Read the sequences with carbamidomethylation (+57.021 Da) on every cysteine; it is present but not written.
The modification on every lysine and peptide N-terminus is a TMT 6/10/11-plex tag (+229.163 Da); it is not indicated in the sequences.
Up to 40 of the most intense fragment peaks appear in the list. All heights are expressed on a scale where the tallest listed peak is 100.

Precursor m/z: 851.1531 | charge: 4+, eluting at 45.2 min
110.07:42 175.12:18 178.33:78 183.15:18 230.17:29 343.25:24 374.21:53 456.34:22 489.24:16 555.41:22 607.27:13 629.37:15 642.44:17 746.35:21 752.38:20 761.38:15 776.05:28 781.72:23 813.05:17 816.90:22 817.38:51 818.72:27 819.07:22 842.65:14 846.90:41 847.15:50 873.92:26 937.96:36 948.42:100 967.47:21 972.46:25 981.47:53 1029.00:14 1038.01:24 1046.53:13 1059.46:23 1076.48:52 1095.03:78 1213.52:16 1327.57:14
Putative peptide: LLVSMCQGNRDENQSINHQMAQEDAQR [firm, 99%]
PTMs: only the fixed ones | Monoisotopic mass: 3400.5873 Da | Error: -1.2 ppm | Intensity explained: 81% | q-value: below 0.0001 | Protein match: Annexin A7 (ANXA7, P20073) | Location: 322-348 | Species: Homo sapiens | Stretches of unproven order: M5-D11, Q22-E23, A25-Q26
Assigned peaks: imm(H) = 110.07; y1 = 175.12; whole tag = 230.17; b1 = 343.25; y3 = 374.21; b2 = 456.34; y4 = 489.24; b3 = 555.41; y10(2+) = 607.27; b4 = 642.44; y6 = 746.35; b11(2+) = 752.38; b18(3+) = 776.05; b12(2+) = 816.90; y7 = 817.38; b19(3+) = 818.72; parent-NH3(4+) = 846.90; parent-NH3(4+) 13C = 847.15; b13(2+) = 873.92; b14(2+) = 937.96; y8 = 948.42; b15-H2O(2+) = 972.46; b15(2+) = 981.47; b16-H2O(2+) = 1029.00; b16(2+) = 1038.01; y9-NH3 = 1059.46; y9 = 1076.48; b17(2+) = 1095.03; y10 = 1213.52; y11 = 1327.57

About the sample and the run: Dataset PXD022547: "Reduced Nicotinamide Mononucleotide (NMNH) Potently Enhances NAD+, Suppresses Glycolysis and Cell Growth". Origin (species): Homo sapiens. Sample conditions: material: cultured cells. Protease: trypsin. MS2 spectra: HCD, acquired on Orbitrap Fusion Lumos.